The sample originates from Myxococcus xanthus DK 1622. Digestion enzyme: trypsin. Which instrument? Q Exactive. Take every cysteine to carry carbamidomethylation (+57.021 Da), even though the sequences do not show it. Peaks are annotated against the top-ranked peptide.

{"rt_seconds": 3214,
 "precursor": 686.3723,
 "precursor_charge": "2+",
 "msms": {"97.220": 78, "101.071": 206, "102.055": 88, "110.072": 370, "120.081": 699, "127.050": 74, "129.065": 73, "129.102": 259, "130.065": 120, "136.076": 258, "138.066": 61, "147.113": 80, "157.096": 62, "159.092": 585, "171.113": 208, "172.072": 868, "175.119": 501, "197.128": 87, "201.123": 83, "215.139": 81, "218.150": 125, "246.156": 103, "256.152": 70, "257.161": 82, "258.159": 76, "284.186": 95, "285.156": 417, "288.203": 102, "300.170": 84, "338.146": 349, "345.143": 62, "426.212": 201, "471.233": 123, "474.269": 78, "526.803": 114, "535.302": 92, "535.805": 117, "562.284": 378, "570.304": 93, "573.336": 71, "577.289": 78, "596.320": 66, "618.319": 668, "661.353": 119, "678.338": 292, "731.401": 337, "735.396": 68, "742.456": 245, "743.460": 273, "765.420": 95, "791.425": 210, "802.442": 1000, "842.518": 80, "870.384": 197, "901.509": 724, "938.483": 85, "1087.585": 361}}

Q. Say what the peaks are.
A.
* 175.12 = y1
* 288.20 = y2
* 474.27 = y4
* 618.32 = y6
* 731.40 = y7
* 802.44 = y8
* 901.51 = y9
* 1087.59 = y10
* 172.07 = b2
* 285.16 = b3
* 471.23 = b4
* 570.30 = b5
* 257.16 = a3
* 171.11 = internal VA
* 300.17 = internal LW
* 102.06 = E immonium
* 159.09 = W immonium

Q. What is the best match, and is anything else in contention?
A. GNLWVALGSGELR [99%]

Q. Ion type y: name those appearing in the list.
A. y1, y2, y4, y6, y7, y8, y9 and y10.

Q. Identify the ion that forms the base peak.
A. The peak at m/z 802.442 is y8: the last 8 residues (ALGSGELR), charge 1+.